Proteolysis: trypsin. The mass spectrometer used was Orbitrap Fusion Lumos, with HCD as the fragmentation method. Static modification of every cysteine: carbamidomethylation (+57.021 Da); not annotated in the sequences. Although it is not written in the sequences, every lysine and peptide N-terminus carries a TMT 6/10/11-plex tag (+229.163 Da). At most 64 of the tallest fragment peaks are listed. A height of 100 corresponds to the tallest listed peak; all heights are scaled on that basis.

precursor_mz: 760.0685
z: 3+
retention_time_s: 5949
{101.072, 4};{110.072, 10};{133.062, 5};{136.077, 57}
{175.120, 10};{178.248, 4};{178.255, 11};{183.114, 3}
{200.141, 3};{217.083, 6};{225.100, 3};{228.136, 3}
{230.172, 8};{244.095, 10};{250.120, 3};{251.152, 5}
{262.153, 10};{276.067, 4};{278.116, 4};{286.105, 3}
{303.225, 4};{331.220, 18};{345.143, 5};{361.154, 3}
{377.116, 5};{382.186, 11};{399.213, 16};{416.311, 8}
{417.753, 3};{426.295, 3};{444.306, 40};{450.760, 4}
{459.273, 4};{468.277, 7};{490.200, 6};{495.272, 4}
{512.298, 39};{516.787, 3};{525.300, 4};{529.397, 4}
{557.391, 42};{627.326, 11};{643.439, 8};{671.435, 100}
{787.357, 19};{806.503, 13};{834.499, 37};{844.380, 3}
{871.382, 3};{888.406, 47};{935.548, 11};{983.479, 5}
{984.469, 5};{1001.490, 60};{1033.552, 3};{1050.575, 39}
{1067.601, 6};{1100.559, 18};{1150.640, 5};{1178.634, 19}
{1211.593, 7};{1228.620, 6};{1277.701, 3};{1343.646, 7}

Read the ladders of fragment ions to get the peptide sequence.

The 3+ precursor ion, m/z 760.0685, has neutral mass 2277.184 Da.

Start at 19.018 (water plus a proton) and follow the y series from the C-terminus:
y1 175.120: +156.102 = R
y2 262.153: +87.033 = S
y3 399.213: +137.060 = H
y4 512.298: +113.085 = L/I
y5 627.326: +115.028 = D
y6 787.357: +160.031 = C(+57.02)
y7 888.406: +101.049 = T
y8 1001.490: +113.084 = L/I
y9 1100.559: +99.069 = V
y10 1228.620: +128.061 = Q
y11 1343.646: +115.026 = D
Mass difference, last y ion to MH+: 934.54 = a stretch that the mass alone does not identify

The b-ion series, read from the N-terminus, with a start of 1.007 (one proton):
b1 331.220: +330.213 = T with the terminal +229.16
b2 444.306: +113.086 = L/I
b3 557.391: +113.085 = L/I
b4 671.435: +114.044 = N
b5 834.499: +163.064 = Y
b6 935.548: +101.049 = T
b7 1050.575: +115.027 = D
b8 1178.634: +128.059 = Q
b9 1277.701: +99.067 = V

With a calculated mass of 2277.163 Da, TILNYTDQVLTCDIHSR is the matched peptide. Telling L from I takes more than these masses.

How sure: 99%
Interpreted peaks: 671.435 (b4); 1001.490 (y8); 136.077 (Y immonium); 888.406 (y7); 557.391 (b3); 444.306 (b2); 512.298 (y4); 1050.575 (b7); 834.499 (b5); 787.357 (y6); 1178.634 (b8); 1100.559 (y9); 331.220 (b1); 399.213 (y3); 806.503 (a5); 935.548 (b6); 627.326 (y5); 382.186 (y3-17); 244.095 (internal-DQ); 262.153 (y2); 110.072 (H immonium); 175.120 (y1); 643.439 (a4); 230.172 (cleaved tag); 416.311 (a2); 1211.593 (y10-17); 1343.646 (y11); 217.083 (internal-TD); 490.200 (internal-LTCD); 1228.620 (y10); 983.479 (y8-18); 251.152 (internal-IH); 1150.640 (a8); 984.469 (y8-17); 377.116 (internal-TCD); 345.143 (internal-TDQ); 101.072 (Q immonium); 529.397 (a3); 495.272 (y4-17); 278.116 (internal-NY); 303.225 (a1); 276.067 (internal-CD); 1033.552 (b7-17); 250.120 (internal-NY-28); 426.295 (b2-18); 225.100 (internal-HS); 871.382 (y7-17); 200.141 (internal-LN-28); 1277.701 (b9); 228.136 (internal-LN)